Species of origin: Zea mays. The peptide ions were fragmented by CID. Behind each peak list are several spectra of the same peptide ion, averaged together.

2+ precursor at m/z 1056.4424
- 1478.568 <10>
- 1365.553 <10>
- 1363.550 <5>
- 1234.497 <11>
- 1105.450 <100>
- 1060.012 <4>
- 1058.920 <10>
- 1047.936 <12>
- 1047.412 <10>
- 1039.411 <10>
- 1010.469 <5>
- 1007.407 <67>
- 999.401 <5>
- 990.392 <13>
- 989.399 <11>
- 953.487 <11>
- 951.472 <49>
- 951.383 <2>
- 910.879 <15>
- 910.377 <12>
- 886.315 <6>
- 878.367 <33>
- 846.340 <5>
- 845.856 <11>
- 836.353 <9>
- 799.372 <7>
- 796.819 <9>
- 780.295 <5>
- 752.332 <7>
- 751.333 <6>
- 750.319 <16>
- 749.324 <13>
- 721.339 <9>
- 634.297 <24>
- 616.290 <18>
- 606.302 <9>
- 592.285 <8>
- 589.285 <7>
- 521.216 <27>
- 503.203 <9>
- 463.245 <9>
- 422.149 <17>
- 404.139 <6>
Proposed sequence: EYEVLDEEPGDDEESTQK (near certain)
Modified residues: none
Elemental formula: C87H130N20O41
Theoretical neutral mass: 2110.8702 Da
Bond coverage: 11 of 17
Order taken from the database: E1-Y2, P9-G10, D12-E13, S15-K18
Assignments:
mz,ion
404.14,b_3-H2O
422.15,b_3
463.25,y_4
503.20,b_4-H2O
521.22,b_4
592.29,y_5
606.30,a_5
616.29,b_5-H2O
634.30,b_5
721.34,a_6
749.32,b_6
836.35,y_7
845.86,y_15²⁺
878.37,b_7
910.38,y_16²⁺
910.88,y_16²⁺ isotope
951.38,y_8
989.40,b_8-H2O
990.39,y_9-H2O
1007.41,b_8
1047.41,precursor-H2O²⁺
1105.45,y_10
1234.50,y_11
1478.57,y_13